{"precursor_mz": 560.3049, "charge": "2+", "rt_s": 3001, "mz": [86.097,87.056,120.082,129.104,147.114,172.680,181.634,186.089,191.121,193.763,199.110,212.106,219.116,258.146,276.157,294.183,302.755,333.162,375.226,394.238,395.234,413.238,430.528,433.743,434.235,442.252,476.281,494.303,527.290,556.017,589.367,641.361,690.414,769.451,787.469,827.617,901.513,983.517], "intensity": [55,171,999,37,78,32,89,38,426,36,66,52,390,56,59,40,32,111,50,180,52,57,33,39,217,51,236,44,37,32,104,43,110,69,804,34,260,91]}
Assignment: FANPTITVEK - 99%
Mods: none | Calculated mass: 1118.5972 Da | Explained intensity: 84% | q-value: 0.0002 | From protein: ATP synthase subunit delta, chloroplastic (ATPD, Q9SSS9) | Protein positions: 92-101 | Precursor neutral mass: 1118.595 Da | Specificity: one end was not made by the enzyme | Order not fixed by the main ion series: F1-A2
Peak identities: 147.114 y(1) +K | 276.157 y(2) +E | 375.226 y(3) +V | 476.281 y(4) +T | 589.367 y(5) +I | 690.414 y(6) +T | 787.469 y(7) +P | 394.238 y(7) 2+ | 901.513 y(8) +N | 219.116 b(2) +FA | 333.162 b(3) +N | 129.104 y(1)-H2O | 258.146 y(2)-H2O | 769.451 y(7)-H2O | 442.252 y(8)-H2O 2+ | 191.121 a(2) | 186.089 int. AN | 199.110 int. PT | 212.106 int. NP | 641.361 int. PTITVE | 86.097 immonium L/I | 87.056 immonium N | 120.082 immonium F

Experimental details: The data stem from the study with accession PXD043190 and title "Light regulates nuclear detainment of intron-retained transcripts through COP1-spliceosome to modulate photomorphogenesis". Origin (species): Arabidopsis thaliana. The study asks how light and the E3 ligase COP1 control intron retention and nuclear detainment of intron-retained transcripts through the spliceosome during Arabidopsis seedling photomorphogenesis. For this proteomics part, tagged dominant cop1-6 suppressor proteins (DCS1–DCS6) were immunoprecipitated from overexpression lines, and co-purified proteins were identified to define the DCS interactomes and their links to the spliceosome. The digesting enzyme was trypsin. Instrument: Orbitrap Fusion; fragmentation: HCD.